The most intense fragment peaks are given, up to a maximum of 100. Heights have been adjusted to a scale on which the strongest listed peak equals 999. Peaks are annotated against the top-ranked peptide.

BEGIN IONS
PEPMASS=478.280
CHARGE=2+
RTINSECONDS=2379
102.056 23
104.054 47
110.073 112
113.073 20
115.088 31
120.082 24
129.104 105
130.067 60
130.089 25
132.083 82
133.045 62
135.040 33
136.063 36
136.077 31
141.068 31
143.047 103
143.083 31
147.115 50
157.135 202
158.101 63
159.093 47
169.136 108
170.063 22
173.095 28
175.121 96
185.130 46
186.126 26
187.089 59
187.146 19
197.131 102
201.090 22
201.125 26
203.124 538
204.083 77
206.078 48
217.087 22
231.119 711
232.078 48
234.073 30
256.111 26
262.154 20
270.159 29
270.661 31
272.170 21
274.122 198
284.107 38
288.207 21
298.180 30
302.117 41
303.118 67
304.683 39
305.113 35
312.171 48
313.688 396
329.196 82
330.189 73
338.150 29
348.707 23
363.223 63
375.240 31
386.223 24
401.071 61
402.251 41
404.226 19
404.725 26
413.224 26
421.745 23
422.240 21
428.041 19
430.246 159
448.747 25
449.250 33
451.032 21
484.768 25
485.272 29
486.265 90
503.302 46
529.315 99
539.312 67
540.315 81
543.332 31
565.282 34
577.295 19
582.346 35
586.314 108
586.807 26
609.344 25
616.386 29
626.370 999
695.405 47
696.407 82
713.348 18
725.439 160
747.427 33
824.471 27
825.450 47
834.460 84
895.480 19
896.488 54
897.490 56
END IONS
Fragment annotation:
175.121  y1 +R
329.196  y3 +PG
430.246  y4 +T
529.315  y5 +V
626.370  y6 +P
313.688  y6^2
725.439  y7 +V
363.223  y7^2
231.119  b2 +MV
330.189  b3 +V
312.171  y3-17
413.224  y4-17
304.683  y6-18^2
609.344  b6-18
203.124  a2
169.136  int(VP-28)
197.131  int(VP)
201.125  int(VT)
298.180  int(PVT)
104.054  Imm-M
Best hit: MVVPVTPGR
Estimated confidence: 0.99
Other contenders: none
PTMs: none; Theoretical neutral mass: 954.5321 Da; Share of listed intensity explained: 51%; Organism: Leuconostoc gelidum; Residues the ladder does not order: M1-V2, P7-G8

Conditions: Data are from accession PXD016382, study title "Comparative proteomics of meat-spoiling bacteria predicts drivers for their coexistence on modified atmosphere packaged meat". Recorded for this sample: material: bacterial cells; medium: meat simulation medium; time: exponential growth phase. For digestion, trypsin was used. These are HCD spectra acquired on Q Exactive HF-X.